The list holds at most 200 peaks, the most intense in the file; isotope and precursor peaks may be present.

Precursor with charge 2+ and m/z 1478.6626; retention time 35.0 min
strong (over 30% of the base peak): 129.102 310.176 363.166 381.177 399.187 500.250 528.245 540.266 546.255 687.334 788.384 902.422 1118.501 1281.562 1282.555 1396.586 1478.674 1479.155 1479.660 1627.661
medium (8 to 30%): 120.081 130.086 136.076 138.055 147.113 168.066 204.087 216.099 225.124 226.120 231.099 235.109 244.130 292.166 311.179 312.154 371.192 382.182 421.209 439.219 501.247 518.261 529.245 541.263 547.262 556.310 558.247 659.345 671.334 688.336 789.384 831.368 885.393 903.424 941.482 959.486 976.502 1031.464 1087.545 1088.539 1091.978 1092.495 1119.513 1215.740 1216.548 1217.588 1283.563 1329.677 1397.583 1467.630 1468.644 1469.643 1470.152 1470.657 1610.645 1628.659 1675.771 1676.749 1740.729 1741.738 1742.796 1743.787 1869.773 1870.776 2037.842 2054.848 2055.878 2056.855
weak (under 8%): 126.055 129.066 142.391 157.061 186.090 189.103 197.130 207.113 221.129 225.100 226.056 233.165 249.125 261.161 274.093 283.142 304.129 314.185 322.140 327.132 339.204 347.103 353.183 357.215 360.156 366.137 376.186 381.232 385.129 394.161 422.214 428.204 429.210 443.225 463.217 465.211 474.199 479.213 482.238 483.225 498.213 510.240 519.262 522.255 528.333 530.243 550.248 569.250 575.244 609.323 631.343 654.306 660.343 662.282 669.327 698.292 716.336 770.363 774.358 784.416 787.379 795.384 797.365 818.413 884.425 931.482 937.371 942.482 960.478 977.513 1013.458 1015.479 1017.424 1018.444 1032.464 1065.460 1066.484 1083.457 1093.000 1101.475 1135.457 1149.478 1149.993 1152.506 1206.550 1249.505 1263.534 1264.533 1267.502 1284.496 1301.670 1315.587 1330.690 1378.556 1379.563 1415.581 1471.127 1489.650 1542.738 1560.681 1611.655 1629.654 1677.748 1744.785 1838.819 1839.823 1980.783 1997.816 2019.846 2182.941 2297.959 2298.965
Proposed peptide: (pyro)-ELSSFIDKGQELC(cam)ADYSENTFTEYK
Conf.: fair
Neutral mass: 2955.311 Da
Ion assignments: 528.245 (b5-H2O) | 381.177 (b4-H2O) | 310.176 (y2) | 540.266 (y4) | 1281.562 (y10) | 363.166 (internal NTF) | 902.422 (y7) | 546.255 (b5) | 1118.501 (y9) | 129.102 (y1-H2O) | 687.334 (y5) | 788.384 (y6) | 399.187 (b4) | 1627.661 (y13) | 1396.586 (y11) | 1282.555 (y10+i) | 1467.630 (y12) | 1087.545 (b10) | 421.209 (y3-H2O) | 120.081 (immonium F) | 1628.659 (y13+i) | 1675.771 (b15) | 2054.848 (y17) | 147.113 (y1) | 439.219 (y3) | 1740.729 (y14) | 941.482 (b9-H2O) | 518.261 (a5) | 312.154 (b3) | 1468.644 (y12+i) | 529.245 (b5-H2O+i) | 1397.583 (y11+i) | 959.486 (b9) | 659.345 (b6) | 1091.978 (y18^2) | 1031.464 (y8) | 903.424 (y7+i) | 1119.513 (y9+i) | 136.076 (immonium Y) | 1741.738 (y14+i) | 1869.773 (y15) | 1329.677 (b12) | 1470.657 (y12+3i) | 1469.643 (y12+2i) | 688.336 (y5+i) | 1610.645 (y13-NH3) | 292.166 (y2-H2O) | 216.099 (internal NT) | 1870.776 (y15+i) | 1088.539 (b10+i) | 130.086 (y1-NH3) | 244.130 (internal DK) | 1283.563 (y10+2i) | 789.384 (y6+i) | 2037.842 (b18-NH3) | 311.179 (y2+i) | 235.109 (internal SF) | 371.192 (a4) | 885.393 (y7-NH3) | 382.182 (b4-H2O+i) | 231.099 (internal TE) | 547.262 (b5+i) | 225.124 (b2) | 347.103 (internal C(cam)AD) | 376.186 (internal FID) | 2297.959 (y19) | 1263.534 (y10-H2O) | 2298.965 (y19+i) | 249.125 (internal TF) | 884.425 (y7-H2O) | 1330.690 (b12+i) | 304.129 (internal SSF-H2O) | 233.165 (internal FI-CO) | 1083.457 (y18-NH3^2) | 1032.464 (y8+i) | 394.161 (internal TEY) | 322.140 (internal SSF) | 1378.556 (y11-H2O) | 1264.533 (y10-H2O+i) | 357.215 (internal IDK) | 660.343 (b6+i) | 1629.654 (y13+2i) | 463.217 (internal SFID) | 1149.478 (y19^2) | 207.113 (b2-H2O) | 1997.816 (y16) | 1838.819 (b16) | 770.363 (y6-H2O) | 942.482 (b9-H2O+i) | 1542.738 (b14-H2O) | 429.210 (internal DKGQ) | 522.255 (y4-H2O) | 631.343 (a6) | 1301.670 (a12) | 1611.655 (y13-NH3+i) | 1839.823 (b16+i) | 1101.475 (y9-NH3) | 422.214 (y3-H2O+i) | 1315.587 (b23-NH3^2) | 479.213 (internal TFTE) | 1013.458 (y8-H2O) | 221.129 (internal TF-CO) | 1379.563 (y11-H2O+i) | 2182.941 (y18) | 261.161 (internal FI) | 474.199 (internal ELC(cam)A) | 1980.783 (y16-NH3) | 519.262 (a5+i) | 443.225 (internal KGQE) | 530.243 (b5-H2O+2i) | 669.327 (y5-H2O) | 931.482 (a9) | 774.358 (b7) | 197.130 (a2)

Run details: Sample source (organism): Homo sapiens. Proteins were proteolysed with trypsin. Note that the data were acquired on Q Exactive HF with HCD fragmentation.